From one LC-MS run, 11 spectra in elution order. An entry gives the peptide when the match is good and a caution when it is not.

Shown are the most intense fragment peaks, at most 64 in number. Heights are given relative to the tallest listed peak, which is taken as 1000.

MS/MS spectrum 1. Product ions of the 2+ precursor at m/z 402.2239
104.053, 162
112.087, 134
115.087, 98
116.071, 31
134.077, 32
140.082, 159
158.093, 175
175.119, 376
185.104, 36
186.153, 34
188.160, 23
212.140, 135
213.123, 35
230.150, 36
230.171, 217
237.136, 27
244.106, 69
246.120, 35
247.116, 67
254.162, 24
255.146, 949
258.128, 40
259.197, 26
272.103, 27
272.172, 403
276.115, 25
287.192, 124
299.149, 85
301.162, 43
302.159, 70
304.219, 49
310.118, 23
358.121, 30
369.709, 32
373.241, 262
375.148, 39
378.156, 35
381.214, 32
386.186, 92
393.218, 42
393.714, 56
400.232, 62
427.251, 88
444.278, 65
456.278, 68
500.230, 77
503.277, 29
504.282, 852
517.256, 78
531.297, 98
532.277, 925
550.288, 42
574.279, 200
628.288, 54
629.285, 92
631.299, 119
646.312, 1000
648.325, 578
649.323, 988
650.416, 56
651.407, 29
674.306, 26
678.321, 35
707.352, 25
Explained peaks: nothing assigned
Best candidate: no reliable match
Measured neutral mass: 802.433 Da

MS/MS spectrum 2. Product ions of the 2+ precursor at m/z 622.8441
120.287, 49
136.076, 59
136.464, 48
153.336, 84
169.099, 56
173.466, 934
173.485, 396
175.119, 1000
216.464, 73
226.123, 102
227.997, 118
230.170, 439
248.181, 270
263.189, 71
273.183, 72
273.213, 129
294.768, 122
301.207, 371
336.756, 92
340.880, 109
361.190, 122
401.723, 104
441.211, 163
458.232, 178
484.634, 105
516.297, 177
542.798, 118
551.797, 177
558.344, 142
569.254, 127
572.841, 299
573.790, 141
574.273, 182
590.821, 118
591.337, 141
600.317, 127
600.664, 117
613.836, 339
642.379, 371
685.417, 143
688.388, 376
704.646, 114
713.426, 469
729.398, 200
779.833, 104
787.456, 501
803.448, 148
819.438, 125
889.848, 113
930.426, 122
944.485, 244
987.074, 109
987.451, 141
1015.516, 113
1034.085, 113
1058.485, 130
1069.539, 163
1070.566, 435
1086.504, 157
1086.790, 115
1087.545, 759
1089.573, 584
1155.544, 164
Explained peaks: {"175.12": "y1 +R", "361.19": "y3 +AD", "458.23": "y4 +P", "729.40": "y7 +ATV", "944.49": "y9 +SQ", "301.21": "b1 +(tmt)-A", "516.30": "b3 +SQ", "688.39": "b5 +AT", "787.46": "b6 +V", "1070.57": "b9 +PAD", "441.21": "y4-NH3", "273.21": "a1", "613.84": "precursor-H2O^2", "230.17": "intact tag"}
Best candidate: (tmt)-ASQATVPADR
Est. probability: 65%
Runners-up: other (35%)
Measured neutral mass: 1243.674 Da

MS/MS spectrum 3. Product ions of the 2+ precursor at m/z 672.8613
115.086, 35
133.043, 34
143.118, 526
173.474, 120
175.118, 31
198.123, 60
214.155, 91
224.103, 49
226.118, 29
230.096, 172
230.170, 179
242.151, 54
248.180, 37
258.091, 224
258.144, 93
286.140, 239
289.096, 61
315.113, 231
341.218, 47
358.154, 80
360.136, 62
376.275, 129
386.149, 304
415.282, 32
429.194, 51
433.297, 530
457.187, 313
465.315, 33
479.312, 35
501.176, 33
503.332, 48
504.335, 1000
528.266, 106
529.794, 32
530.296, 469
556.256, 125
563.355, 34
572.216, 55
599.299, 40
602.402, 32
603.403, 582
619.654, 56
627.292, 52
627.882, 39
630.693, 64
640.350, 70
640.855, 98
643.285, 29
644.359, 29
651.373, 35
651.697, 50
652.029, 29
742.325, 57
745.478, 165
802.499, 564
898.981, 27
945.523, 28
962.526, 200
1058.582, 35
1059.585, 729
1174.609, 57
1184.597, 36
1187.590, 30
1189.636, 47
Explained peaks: nothing assigned
Best candidate: unidentified
Measured neutral mass: 1343.708 Da

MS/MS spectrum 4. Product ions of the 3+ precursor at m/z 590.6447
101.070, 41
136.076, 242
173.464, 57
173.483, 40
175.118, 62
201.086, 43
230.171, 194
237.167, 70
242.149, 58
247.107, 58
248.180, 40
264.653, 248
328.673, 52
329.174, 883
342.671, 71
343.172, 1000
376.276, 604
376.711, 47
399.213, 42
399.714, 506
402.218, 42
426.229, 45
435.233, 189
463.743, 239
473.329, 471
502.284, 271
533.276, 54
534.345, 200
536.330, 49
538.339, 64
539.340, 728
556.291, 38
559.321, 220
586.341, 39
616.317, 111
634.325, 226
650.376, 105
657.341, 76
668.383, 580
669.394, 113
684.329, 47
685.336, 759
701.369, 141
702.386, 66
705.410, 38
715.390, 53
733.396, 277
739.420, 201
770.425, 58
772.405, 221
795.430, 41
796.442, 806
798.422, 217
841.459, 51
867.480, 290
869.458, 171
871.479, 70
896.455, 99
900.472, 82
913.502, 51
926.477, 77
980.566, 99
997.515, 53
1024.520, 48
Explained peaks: nothing assigned
Best candidate: not identified
Measured neutral mass: 1768.912 Da

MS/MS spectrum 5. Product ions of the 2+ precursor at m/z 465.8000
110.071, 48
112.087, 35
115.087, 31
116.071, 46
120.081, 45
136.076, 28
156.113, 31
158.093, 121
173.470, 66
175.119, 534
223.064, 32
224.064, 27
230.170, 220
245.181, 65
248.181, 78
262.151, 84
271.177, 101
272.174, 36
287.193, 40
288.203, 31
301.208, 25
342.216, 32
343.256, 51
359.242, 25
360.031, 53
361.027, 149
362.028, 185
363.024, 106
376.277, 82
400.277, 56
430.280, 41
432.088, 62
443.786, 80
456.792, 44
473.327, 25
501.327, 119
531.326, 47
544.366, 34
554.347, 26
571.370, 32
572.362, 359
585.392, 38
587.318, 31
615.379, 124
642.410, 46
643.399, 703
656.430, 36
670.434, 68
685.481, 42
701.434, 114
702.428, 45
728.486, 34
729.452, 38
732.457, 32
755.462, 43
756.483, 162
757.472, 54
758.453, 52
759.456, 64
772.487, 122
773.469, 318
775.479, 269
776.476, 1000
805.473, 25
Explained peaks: {"175.12": "y1 +R", "288.20": "y2 +L", "359.24": "y3 +A", "430.28": "y4 +A", "531.33": "y5 +T", "287.19": "b1 +(tmt)-G", "400.28": "b2 +L", "501.33": "b3 +T", "572.36": "b4 +A", "643.40": "b5 +A", "756.48": "b6 +L", "158.09": "y1-NH3", "271.18": "y2-NH3", "342.22": "y3-NH3", "554.35": "b4-H2O", "473.33": "a3", "544.37": "a4", "728.49": "a6", "456.79": "precursor-H2O^2", "112.09": "immonium R-NH3", "230.17": "intact tag"}
Best candidate: (tmt)-GLTAALR
Est. probability: 90%
Measured neutral mass: 929.585 Da
Residues whose order the peaks leave open: none

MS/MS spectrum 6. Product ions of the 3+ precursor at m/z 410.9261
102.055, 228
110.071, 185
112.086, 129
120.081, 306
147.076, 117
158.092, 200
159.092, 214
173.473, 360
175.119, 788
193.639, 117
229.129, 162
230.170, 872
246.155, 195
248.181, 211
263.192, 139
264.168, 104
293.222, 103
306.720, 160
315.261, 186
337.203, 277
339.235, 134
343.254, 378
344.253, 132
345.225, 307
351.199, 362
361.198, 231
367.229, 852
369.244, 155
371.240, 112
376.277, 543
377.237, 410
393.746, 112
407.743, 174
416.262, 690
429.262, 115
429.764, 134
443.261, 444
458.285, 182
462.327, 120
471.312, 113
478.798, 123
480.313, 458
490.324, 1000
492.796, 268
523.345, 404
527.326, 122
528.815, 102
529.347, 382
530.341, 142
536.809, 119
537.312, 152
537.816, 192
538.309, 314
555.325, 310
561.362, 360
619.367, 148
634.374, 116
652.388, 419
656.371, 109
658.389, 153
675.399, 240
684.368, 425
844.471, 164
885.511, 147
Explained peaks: nothing assigned
Best candidate: no reliable match
Measured neutral mass: 1229.756 Da

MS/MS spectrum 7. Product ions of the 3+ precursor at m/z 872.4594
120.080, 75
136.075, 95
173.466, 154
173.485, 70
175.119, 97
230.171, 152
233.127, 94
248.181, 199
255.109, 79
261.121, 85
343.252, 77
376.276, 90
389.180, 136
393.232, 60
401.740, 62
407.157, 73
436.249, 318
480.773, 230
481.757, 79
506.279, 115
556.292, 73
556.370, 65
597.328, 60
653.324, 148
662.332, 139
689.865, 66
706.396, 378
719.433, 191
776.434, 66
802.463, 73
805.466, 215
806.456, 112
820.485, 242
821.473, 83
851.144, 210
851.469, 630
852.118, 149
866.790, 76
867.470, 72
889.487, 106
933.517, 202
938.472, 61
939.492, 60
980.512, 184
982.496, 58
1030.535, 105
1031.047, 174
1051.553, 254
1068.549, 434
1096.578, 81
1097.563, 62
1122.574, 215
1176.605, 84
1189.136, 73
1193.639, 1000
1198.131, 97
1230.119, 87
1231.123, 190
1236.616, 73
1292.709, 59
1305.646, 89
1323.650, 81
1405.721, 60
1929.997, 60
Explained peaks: {"376.28": "y1 +K(tmt)", "689.87": "y10^2", "1030.54": "y17^2", "393.23": "b1 +(tmt)-Y", "556.29": "b2 +Y", "938.47": "b6", "1051.55": "b7 +I", "1122.57": "b8 +A", "866.79": "precursor-NH3^3", "136.08": "immonium Y"}
Best candidate: (tmt)-YYPGVEIADDISTESDRVK(tmt)
Est. probability: 60%
Runners-up: other (40%)
Measured neutral mass: 2614.356 Da

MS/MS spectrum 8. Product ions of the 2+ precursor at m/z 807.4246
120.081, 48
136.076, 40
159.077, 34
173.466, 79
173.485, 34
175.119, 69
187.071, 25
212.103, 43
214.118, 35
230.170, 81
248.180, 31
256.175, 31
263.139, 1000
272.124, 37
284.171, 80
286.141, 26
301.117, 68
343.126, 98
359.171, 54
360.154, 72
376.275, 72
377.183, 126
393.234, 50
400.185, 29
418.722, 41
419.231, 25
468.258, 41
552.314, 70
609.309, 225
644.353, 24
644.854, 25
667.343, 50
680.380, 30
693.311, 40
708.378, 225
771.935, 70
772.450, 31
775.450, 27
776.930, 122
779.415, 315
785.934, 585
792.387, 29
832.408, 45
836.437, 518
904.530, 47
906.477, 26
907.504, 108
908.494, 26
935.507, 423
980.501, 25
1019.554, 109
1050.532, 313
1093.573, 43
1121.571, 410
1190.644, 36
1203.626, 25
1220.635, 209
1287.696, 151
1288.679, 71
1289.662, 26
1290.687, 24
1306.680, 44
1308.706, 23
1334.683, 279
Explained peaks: nothing assigned
Best candidate: unknown
Measured neutral mass: 1612.835 Da

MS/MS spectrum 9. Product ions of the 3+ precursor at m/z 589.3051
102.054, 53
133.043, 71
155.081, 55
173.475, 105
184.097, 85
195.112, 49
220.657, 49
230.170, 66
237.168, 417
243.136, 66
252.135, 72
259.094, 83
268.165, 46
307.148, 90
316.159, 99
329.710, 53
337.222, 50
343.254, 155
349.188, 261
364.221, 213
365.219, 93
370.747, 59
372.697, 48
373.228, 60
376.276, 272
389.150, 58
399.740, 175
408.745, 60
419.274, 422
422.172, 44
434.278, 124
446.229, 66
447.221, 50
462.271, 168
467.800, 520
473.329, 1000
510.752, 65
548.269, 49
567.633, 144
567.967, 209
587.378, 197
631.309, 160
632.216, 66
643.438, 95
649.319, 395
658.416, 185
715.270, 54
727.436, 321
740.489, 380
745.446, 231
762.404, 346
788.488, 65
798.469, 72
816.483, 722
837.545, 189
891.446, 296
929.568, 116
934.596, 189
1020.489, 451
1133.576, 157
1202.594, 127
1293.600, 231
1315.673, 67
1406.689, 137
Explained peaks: nothing assigned
Best candidate: not identified
Measured neutral mass: 1764.893 Da

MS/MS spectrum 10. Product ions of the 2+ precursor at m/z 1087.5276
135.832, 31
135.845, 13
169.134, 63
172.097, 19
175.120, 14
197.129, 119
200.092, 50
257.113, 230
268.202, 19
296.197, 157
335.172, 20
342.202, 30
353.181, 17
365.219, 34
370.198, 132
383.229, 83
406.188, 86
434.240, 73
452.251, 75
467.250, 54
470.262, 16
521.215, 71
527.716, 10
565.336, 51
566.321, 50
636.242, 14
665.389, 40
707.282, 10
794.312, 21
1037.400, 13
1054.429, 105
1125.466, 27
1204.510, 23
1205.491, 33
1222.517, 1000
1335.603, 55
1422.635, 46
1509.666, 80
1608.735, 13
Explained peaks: nothing assigned
Best candidate: unknown
Measured neutral mass: 2173.041 Da

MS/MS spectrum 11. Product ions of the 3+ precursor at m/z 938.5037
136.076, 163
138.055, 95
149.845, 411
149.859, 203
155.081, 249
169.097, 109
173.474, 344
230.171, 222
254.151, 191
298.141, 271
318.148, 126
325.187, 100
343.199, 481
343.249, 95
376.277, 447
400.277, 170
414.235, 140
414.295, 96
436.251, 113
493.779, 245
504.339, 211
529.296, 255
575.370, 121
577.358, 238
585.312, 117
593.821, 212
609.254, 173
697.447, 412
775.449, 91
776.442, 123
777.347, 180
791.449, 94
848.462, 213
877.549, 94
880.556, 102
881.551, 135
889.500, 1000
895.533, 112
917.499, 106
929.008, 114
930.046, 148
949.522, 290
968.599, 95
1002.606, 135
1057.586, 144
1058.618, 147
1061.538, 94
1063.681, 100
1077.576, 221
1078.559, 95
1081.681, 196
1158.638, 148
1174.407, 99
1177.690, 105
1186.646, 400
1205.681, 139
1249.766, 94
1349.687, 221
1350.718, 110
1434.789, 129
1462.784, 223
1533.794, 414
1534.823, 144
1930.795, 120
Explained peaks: {"376.28": "y1 +K(tmt)", "504.34": "y3 +GA", "575.37": "y4 +A", "791.45": "y6 +SE", "848.46": "y7 +G", "949.52": "y8 +T", "1077.58": "y9 +Q", "400.28": "b2 +(tmt)-AV", "697.45": "b5 +PSL", "895.53": "b7 +PT", "1058.62": "b8 +Y", "1205.68": "b9 +F", "1158.64": "y10-H2O", "877.55": "b7-H2O", "1177.69": "a9", "318.15": "internal M(ox)GL", "136.08": "immonium Y", "230.17": "intact tag"}
Best candidate: (tmt)-AVPSLPTYFDM(ox)GLVQTGSEAGAK(tmt)
Est. probability: 98%
Measured neutral mass: 2812.489 Da
Residues whose order the peaks leave open: A1-V2, P3-L5, P6-T7, D10-V14, S18-E19, G21-A22

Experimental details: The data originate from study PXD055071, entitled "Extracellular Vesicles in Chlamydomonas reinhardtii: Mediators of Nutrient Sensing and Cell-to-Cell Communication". The sample originates from Chlamydomonas reinhardtii. Proteolysis: trypsin. Spectra were recorded on Orbitrap Fusion using HCD fragmentation.